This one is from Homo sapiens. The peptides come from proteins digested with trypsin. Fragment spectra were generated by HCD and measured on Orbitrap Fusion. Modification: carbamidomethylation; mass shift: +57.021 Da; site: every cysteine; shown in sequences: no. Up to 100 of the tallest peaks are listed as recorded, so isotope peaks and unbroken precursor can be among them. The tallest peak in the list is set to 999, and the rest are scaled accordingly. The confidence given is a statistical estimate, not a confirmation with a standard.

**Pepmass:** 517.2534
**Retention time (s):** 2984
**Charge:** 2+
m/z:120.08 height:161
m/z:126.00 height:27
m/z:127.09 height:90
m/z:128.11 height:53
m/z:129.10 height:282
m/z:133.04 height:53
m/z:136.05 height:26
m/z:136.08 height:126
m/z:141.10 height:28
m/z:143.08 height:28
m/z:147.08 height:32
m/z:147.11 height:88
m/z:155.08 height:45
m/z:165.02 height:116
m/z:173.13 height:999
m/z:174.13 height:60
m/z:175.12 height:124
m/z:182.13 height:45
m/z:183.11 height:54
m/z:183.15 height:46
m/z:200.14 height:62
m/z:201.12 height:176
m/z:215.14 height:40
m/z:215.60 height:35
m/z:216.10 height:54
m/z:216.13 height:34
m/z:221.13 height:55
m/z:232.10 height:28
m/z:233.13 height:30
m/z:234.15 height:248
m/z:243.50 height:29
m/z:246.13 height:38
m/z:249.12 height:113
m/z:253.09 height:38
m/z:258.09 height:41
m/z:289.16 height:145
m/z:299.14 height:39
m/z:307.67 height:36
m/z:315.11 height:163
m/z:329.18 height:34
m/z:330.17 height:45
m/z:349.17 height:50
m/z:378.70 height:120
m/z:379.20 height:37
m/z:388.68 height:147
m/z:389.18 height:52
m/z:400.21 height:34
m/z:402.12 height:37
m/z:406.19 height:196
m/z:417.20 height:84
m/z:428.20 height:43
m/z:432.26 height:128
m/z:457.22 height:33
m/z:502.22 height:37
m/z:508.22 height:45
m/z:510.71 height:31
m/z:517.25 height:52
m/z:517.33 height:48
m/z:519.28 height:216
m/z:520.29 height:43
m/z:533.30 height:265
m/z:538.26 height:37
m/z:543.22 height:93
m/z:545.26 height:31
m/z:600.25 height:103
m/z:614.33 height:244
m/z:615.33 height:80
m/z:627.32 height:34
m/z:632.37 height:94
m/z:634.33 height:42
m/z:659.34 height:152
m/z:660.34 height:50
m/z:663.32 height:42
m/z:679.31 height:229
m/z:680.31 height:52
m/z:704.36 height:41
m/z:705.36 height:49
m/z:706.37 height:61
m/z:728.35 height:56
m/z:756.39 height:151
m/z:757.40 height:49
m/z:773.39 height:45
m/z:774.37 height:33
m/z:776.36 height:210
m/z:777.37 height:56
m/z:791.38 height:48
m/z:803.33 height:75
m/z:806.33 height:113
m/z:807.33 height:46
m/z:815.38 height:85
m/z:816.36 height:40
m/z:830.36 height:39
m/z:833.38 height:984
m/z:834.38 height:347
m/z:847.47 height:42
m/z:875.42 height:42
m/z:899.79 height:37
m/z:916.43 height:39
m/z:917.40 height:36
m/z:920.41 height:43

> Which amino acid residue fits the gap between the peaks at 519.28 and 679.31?
Taking the difference yields 160.03, in agreement with cysteine (C) with carbamidomethylation, residue mass 160.03.

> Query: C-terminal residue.
Lysine [K].

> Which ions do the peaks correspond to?
127.09: int GP-28
129.10: y(1)-18
133.04: immonium C(cam)
147.11: y(1)
155.08: int GP
173.13: a(2)
174.13: a(2) M+1
183.11: b(2)-18
201.12: b(2)
216.13: y(2)-18
234.15: y(2)
258.09: int PC
315.11: int GPC
349.17: y(3)
388.68: y(7)^2
389.18: y(7)^2 M+1
406.19: y(4)
417.20: y(8)^2
428.20: int GPCL
519.28: y(5)
520.29: y(5) M+1
543.22: int PCLGD
679.31: y(6)
680.31: y(6) M+1
776.36: y(7)
815.38: y(8)-18
816.36: y(8)-17
833.38: y(8)
834.38: y(8) M+1

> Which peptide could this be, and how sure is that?
TVGPCLGDSK, near certain

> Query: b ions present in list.
b2.